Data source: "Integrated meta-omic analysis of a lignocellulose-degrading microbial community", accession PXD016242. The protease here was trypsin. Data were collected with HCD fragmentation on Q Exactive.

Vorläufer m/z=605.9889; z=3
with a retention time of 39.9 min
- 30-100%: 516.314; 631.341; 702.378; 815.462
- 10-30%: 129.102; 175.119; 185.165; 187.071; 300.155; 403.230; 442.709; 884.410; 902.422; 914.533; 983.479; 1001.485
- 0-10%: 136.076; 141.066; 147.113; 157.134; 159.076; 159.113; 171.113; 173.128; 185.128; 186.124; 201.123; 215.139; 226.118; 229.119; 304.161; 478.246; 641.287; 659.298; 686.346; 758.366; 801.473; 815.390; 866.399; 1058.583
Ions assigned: 175.119 = y1 +R, 304.161 = y2 +E, 403.230 = y3 +V, 516.314 = y4 +L, 631.341 = y5 +D, 702.378 = y6 +A, 815.462 = y7 +I, 914.533 = y8 +V, 1058.583 = y10 +GS, 187.071 = b2 +AN(+0.98), 659.298 = b7, 758.366 = b8 +V, 815.390 = b9 +G, 902.422 = b10 +S, 1001.485 = b11 +V, 641.287 = b7-H2O, 884.410 = b10-H2O, 442.709 = b10-H2O 2+, 983.479 = b11-H2O, 159.076 = a2, 157.134 = internal IA-CO, 173.128 = internal TV-CO, 185.128 = internal IA, 186.124 = internal GK, 201.123 = internal TV, 229.119 = internal DL, 300.155 = internal IAD
Likeliest peptide: AN(+0.98)GKEGTVGSVIADLVER (0.95)
Theoretical neutral mass: 1814.9374 Da | From protein: Methyl-coenzyme M reductase I subunit beta (mcrB, O27236) | Position in protein: 258-275 | Protein's organism: Methanothermobacter thermautotrophicus | Order taken from the database: A1-N2, G3-T7